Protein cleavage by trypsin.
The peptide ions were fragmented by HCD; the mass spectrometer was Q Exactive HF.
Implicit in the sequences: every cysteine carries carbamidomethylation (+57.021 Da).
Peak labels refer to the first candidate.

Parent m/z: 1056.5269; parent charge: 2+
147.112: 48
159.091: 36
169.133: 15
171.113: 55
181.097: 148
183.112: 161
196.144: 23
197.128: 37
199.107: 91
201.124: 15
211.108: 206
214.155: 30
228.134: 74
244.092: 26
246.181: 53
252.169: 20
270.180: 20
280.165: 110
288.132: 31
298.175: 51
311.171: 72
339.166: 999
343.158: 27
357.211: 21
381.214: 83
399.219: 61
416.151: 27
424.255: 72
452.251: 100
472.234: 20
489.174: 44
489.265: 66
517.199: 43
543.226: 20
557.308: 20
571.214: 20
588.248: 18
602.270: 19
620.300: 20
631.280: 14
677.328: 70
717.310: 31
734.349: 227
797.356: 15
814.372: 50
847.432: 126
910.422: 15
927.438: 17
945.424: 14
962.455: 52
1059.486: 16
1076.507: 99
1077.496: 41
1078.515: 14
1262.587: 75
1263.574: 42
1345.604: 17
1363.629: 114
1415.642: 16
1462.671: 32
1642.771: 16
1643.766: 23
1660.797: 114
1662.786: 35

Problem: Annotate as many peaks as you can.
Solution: {"y1 +K": 147.112, "y2 +V": 246.181, "y4 +NE": 489.265, "y5 +M": 620.300, "y6 +G": 677.328, "y7 +G": 734.349, "y8 +I": 847.432, "y9 +D": 962.455, "y10 +N": 1076.507, "y11 +W": 1262.587, "y12 +T": 1363.629, "y15 +PTV": 1660.797, "b2 +[Gln->pyro-Glu]-QV": 211.108, "b3 +Q": 339.166, "b4 +I": 452.251, "y3-H2O": 357.211, "y4-NH3": 472.234, "y9-NH3": 945.424, "y10-NH3": 1059.486, "y12-H2O": 1345.604, "y15-H2O": 1642.771, "y15-NH3": 1643.766, "a2": 183.112, "a3": 311.171, "a4": 424.255, "int. IG": 171.113, "int. PT-H2O": 181.097, "int. PT": 199.107, "int. TV": 201.124, "int. VQ": 228.134, "int. NE": 244.092, "int. PTV-H2O": 280.165, "int. TW": 288.132, "int. PTV": 298.175, "int. NDI": 343.158, "int. TWND": 517.199, "imm. W": 159.091}

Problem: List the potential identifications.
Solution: [Gln->pyro-Glu]-QVQIPTVTWNDIGGMNEVK - confident, 99%

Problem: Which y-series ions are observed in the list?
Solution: y1, y2, y4, y5, y6, y7, y8, y9, y10, y11, y12 and y15.

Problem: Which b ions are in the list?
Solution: b2, b3 and b4.

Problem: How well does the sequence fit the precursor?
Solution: Calc. m/z 1056.5251, error +1.7 ppm.